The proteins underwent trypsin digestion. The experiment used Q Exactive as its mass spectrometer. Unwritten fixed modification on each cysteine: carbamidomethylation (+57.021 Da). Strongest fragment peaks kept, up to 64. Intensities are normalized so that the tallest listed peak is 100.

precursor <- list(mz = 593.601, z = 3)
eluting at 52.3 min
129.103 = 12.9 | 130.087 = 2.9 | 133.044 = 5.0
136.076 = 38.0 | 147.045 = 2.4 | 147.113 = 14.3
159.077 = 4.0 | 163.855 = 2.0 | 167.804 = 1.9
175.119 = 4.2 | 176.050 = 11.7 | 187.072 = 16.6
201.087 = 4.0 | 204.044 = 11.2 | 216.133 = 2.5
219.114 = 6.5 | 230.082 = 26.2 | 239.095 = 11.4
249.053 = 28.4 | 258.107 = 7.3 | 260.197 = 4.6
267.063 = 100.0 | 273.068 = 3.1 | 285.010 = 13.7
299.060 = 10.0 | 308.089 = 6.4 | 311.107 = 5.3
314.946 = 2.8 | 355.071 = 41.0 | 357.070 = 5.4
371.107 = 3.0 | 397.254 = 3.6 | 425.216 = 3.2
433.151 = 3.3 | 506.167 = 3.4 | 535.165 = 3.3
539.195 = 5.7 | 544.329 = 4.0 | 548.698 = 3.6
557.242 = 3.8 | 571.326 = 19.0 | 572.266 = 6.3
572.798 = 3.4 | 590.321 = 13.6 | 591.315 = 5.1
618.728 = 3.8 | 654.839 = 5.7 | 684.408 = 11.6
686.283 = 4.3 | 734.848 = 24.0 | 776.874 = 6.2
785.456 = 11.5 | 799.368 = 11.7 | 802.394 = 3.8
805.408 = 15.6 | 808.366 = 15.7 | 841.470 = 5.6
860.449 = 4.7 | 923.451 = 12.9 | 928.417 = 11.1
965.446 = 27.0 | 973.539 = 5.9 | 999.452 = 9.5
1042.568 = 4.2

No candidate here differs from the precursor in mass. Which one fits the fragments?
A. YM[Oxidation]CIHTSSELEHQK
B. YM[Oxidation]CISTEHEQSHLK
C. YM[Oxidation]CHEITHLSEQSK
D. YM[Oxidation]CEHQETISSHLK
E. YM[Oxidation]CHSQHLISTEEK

Selected: D, YM[Oxidation]CEHQETISSHLK.

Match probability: 0.99
Marked peaks:
| m/z | ion |
|---|---|
| 147.113 | y1 |
| 260.197 | y2 |
| 397.254 | y3 |
| 571.326 | y5 |
| 684.408 | y6 |
| 785.456 | y7 |
| 1042.568 | y9 |
| 590.321 | y10²⁺ |
| 654.839 | y11²⁺ |
| 734.848 | y12²⁺ |
| 808.366 | y13²⁺ |
| 311.107 | b2 |
| 433.151 | b6²⁺ |
| 129.103 | y1-H2O |
| 130.087 | y1-NH3 |
| 799.368 | y13-H2O²⁺ |
| 539.195 | b8-H2O²⁺ |
| 572.266 | precursor-CH4SO³⁺ |
| 425.216 | internal ISSH |
| 133.044 | immonium C(cam) |
| 136.076 | immonium Y |